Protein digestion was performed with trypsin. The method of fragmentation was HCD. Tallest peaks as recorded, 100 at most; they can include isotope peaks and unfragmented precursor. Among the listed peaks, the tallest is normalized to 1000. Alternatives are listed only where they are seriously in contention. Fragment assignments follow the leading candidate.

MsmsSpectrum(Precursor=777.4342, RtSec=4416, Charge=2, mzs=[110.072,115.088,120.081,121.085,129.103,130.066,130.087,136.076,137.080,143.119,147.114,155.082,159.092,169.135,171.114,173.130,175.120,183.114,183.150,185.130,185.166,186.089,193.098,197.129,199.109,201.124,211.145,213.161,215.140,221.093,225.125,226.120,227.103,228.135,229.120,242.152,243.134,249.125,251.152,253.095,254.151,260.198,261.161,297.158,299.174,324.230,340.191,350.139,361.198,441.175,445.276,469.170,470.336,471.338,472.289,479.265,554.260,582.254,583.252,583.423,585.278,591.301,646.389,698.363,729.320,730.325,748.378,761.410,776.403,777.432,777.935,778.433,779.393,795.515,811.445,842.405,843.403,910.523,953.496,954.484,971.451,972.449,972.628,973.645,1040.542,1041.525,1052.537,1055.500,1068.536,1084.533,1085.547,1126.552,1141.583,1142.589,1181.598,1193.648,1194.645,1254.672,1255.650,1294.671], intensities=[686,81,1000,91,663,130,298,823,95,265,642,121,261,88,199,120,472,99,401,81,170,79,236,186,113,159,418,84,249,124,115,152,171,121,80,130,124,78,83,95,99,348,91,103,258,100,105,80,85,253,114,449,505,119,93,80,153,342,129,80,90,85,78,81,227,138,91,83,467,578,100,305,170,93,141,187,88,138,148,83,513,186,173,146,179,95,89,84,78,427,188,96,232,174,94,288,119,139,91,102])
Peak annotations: y1 = 147.114; y2 = 260.198; y4 = 470.336; y5 = 583.423; y8 = 972.628; b4 = 469.170; b5 = 582.254; b6 = 729.320; b7 = 842.405; b8 = 971.451; b9 = 1084.533; b10 = 1181.598; b10++ = 591.301; b11 = 1294.671; y1-H2O = 129.103; y1-NH3 = 130.087; a4 = 441.175; a5 = 554.260; precursor++ = 777.432; LPL internal = 324.230; ELP internal = 340.191; immonium H = 110.072; immonium F = 120.081; immonium F isotope = 121.085; y4 isotope = 471.338; b5 isotope = 583.252; b6 isotope = 730.325; precursor++ isotope = 777.935; b7 isotope = 843.403; b8 isotope = 972.449
Proposed sequence: DTDHLFLELPLLK
Certainty: 99%
Elemental formula: C73H116N16O21
Calculated monoisotopic mass: 1552.8501 Da
Explained intensity: 44%
Bond coverage: 9 of 12
Precursor neutral mass: 1552.854 Da
Order not shown by the fragments: D1-H4